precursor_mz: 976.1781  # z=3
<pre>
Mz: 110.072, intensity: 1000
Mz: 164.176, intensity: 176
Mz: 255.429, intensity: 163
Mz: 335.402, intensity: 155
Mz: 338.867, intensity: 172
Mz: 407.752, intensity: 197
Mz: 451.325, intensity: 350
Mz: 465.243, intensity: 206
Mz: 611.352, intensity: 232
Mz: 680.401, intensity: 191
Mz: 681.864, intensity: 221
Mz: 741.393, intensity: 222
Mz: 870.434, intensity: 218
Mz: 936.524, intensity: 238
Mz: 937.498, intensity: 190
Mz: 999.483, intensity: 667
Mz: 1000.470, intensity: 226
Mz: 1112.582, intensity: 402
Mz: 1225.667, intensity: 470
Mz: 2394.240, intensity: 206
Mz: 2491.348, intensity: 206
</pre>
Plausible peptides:
1. [+304.2071]-C[+57.0215]YLEELLHILTDADPEVC[+57.0215]K[+304.2071], confident
Mods: a TMTpro tag on the N-terminus, carbamidomethylation on C1, carbamidomethylation on C18 and a TMTpro tag on K19
Chemical formula: C117[13C]14H210N26[15N]4O40S2
Error: +0.4 ppm
Cleavages seen: 10 of 18
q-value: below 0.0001
Protein match: NCK-interacting protein with SH3 domain (Nckipsd, Q9ESJ4)
Position in protein: 404-422
Protein's organism: Mus musculus
Precursor neutral mass: 2925.512 Da
Residues the ladder does not order: Y2-L3, I9-D14, P15-V17
Peak assignments: 110.072 (imm H), 451.325 (y1), 465.243 (b1), 611.352 (y2), 681.864 (b8++), 741.393 (b3), 870.434 (b4), 936.524 (y5), 999.483 (b5), 1112.582 (b6), 1225.667 (b7)

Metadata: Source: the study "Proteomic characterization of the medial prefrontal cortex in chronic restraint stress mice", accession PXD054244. The analysed material came from Mus musculus. Experimental condition: material: medial prefrontal cortex. Digested with trypsin. Data acquired on Orbitrap Fusion Lumos.